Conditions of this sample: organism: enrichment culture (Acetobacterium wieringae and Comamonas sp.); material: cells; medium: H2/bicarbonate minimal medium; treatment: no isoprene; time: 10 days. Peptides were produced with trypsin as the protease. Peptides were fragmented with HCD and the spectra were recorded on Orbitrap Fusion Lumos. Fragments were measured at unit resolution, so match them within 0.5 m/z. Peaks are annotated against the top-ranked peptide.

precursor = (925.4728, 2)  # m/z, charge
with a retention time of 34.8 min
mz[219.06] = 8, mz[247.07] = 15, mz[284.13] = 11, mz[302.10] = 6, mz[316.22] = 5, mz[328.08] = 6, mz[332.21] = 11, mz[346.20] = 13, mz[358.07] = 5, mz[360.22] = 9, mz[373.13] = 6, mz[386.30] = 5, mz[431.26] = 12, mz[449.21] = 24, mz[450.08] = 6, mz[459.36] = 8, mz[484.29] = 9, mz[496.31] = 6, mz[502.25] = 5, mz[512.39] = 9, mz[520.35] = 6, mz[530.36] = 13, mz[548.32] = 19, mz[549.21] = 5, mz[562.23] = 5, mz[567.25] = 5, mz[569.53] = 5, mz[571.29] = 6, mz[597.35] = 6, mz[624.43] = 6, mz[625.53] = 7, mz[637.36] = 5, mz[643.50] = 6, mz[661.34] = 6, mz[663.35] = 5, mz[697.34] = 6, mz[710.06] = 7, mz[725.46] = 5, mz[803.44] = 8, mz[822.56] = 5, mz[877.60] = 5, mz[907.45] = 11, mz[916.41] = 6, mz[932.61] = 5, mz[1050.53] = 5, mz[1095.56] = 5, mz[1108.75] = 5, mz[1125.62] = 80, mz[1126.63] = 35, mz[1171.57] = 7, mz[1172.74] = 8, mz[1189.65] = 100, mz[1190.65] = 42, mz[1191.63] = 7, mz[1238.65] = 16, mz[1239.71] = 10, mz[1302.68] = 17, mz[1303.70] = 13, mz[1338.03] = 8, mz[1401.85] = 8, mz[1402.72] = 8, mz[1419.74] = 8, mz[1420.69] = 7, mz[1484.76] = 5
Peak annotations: b3-18 284.13; b3 302.10; b4-18 431.26; b4 449.21; b4 isotope 450.08; y8^2+ 496.31; a5 520.35; b5-18 530.36; b5 548.32; b5 isotope 549.21; b6 661.34; y7 877.60; y10-18 1171.57; y10 1189.65; y10 isotope 1190.65; y11 1302.68; y11 isotope 1303.70; y12 1401.85; y12 isotope 1402.72
Possible identities:
1. TTVM(+15.99)VIPTNEELM(+15.99)IAR [probable]
Chemical formula: C78H136N20O27S2
Bond coverage: 6 of 15
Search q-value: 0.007
Residues whose order the peaks leave open: T1-V3, P7-T8, E10-R16